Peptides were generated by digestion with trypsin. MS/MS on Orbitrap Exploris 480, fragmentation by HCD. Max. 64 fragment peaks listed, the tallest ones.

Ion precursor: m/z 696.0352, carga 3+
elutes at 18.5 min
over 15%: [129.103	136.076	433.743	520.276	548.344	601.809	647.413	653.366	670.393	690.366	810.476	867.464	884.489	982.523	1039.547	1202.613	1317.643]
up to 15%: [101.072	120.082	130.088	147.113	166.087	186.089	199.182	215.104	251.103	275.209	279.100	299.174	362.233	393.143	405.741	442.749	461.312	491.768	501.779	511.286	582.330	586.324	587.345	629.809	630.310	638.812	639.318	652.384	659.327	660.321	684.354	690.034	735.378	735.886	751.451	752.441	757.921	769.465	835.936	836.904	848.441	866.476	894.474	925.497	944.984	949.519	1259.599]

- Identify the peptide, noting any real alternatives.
  - QGIKTAAVDYGGDYVSSVKK (confident, 99%)

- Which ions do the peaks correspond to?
  a1 (101.072) | y1-H2O (129.103) | y1-NH3 (130.088) | Imm-Y (136.076) | y1 (147.113) | b2 (186.089) | int(VD) (215.104) | int(DY-CO) (251.103) | y2 (275.209) | int(DY) (279.100) | b3 (299.174) | int(DYGG) (393.143) | y7²⁺ (405.741) | b9-H2O²⁺ (433.743) | b9²⁺ (442.749) | y4 (461.312) | y9²⁺ (491.768) | b5-NH3 (511.286) | y10²⁺ (520.276) | y5 (548.344) | b6-NH3 (582.330) | y11²⁺ (601.809) | b13-H2O²⁺ (629.809) | b13-NH3²⁺ (630.310) | b13²⁺ (638.812) | b13²⁺ 13C (639.318) | y6 (647.413) | b7-H2O (652.384) | b7-NH3 (653.366) | y12²⁺ (659.327) | b7 (670.393) | precursor-H2O³⁺ (690.034) | precursor-NH3³⁺ (690.366) | y14-H2O²⁺ (735.378) | y14-H2O²⁺ 13C (735.886) | b8-H2O (751.451) | b8-NH3 (752.441) | b8 (769.465) | y7 (810.476) | b9-H2O (866.476) | b9-NH3 (867.464) | b9 (884.489) | y17²⁺ (894.474) | y8 (925.497) | y9 (982.523) | y10 (1039.547) | y11 (1202.613) | b13-NH3 (1259.599) | y12 (1317.643)

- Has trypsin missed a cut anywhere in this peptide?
  The peptide has 2, after K4 and K19.